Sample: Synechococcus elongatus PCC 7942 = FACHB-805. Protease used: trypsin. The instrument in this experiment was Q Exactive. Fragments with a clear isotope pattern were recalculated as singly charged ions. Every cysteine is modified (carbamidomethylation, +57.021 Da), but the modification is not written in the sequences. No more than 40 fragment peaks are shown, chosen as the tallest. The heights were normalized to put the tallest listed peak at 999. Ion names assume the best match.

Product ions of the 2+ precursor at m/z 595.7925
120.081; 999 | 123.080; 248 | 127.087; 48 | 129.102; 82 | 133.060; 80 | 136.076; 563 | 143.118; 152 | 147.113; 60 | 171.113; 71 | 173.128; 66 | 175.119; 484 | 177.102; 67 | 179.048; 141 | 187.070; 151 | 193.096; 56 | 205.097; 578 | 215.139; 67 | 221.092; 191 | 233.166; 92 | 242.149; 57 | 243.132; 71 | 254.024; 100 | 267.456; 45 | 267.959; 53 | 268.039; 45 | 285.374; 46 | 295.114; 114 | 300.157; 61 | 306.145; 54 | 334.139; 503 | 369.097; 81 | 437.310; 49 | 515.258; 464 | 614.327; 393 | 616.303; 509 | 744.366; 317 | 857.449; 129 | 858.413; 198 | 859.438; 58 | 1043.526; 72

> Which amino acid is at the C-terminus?
That is arginine (R).

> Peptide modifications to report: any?
No, nothing to report.

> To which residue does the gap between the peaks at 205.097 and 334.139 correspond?
Peak-to-peak difference 129.042; matches glutamate (E), residue mass 129.043.

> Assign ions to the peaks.
120.081 is F immonium; 205.097 is b2; 616.303 is y5; 334.139 is b3; 175.119 is y1; 515.258 is y4; 744.366 is y6; 187.070 is int(GE); 857.449 is y7; 243.132 is int(EL); 215.139 is int(EL-CO); 177.102 is a2; 300.157 is int(GEL); 242.149 is int(LQ); 306.145 is a3

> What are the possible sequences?
#1 FGELQTPQDR (0.99)

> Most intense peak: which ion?
m/z 120.081 is F immonium: the immonium ion of phenylalanine.